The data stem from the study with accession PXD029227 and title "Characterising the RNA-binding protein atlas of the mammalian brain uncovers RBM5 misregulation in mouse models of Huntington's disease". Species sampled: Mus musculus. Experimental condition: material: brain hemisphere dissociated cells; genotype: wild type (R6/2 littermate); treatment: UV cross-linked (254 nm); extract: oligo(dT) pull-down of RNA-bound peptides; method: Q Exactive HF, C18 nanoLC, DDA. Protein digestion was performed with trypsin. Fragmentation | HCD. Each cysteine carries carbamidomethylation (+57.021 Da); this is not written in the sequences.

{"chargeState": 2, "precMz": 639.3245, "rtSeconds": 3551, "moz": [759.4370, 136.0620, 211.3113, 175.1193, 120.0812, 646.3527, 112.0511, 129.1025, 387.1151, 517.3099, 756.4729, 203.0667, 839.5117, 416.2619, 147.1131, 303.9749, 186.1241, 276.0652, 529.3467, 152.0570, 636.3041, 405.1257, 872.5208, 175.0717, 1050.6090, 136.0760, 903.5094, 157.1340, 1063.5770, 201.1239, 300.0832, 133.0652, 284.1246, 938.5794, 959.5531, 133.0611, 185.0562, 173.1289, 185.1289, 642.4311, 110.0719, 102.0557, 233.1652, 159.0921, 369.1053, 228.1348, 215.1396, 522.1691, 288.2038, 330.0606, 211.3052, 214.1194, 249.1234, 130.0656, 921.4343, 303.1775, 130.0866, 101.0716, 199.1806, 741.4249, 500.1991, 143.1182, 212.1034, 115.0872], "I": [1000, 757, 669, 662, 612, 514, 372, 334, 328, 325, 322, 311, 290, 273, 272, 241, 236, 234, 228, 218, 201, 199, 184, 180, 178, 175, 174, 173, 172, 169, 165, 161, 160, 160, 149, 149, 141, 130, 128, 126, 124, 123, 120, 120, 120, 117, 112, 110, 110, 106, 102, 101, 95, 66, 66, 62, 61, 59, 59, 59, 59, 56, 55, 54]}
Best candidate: DCVM[Oxidation]NLIQLR (prob. 0.99)
Precursor mass error: +6.0 ppm
Share of listed intensity explained: 20%
Precursor neutral mass: 1276.634 Da
Residues whose order the peaks leave open: D1-C2
Annotated peaks:
101.0716  imm. Q
175.1193  y_1
276.0652  b_2
288.2038  y_2
416.2619  y_3
522.1691  b_4
529.3467  y_4
642.4311  y_5
756.4729  y_6
839.5117  y_7-CH4SO
903.5094  y_7
938.5794  y_8-CH4SO
Probably mixed in: DSDSILETLQR, 2+, precursor 638.82. Ions: b_2 203.0667, y_2 303.1775, b_4 405.1257, y_4 517.3099, y_5 646.3527, y_6 759.4370, y_7 872.5208, y_8 959.5531